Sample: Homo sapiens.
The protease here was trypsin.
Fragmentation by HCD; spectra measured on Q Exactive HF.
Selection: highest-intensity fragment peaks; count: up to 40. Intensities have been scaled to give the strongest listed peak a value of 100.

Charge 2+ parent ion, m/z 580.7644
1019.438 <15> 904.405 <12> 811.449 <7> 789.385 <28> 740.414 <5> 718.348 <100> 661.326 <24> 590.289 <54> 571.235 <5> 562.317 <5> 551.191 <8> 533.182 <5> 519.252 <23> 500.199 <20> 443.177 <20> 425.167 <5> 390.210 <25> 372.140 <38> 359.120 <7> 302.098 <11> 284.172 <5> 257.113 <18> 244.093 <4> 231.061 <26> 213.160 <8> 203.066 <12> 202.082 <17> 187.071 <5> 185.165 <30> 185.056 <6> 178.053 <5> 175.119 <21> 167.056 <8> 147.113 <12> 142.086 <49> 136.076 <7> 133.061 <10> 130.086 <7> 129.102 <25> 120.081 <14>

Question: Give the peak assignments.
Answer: 142.09 is b1, 175.12 is y1, 187.07 is int(DA), 203.07 is int(DD-CO), 231.06 is int(DD), 244.09 is int(DAG), 257.11 is b2, 302.10 is int(DDA), 359.12 is int(DDAG), 372.14 is b3, 390.21 is y3, 425.17 is b4-H2O, 443.18 is b4, 500.20 is b5, 519.25 is y4, 571.24 is b6, 590.29 is y5, 661.33 is y6, 718.35 is y7, 789.39 is y8, 904.41 is y9, 1019.44 is y10

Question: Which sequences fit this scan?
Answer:
1) [Acetyl]-VDDAGAAESQR (0.99)

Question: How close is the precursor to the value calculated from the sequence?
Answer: We calculate m/z 580.7625, so the error is +3.2 ppm.

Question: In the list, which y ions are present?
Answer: y1, y3, y4, y5, y6, y7, y8, y9 and y10.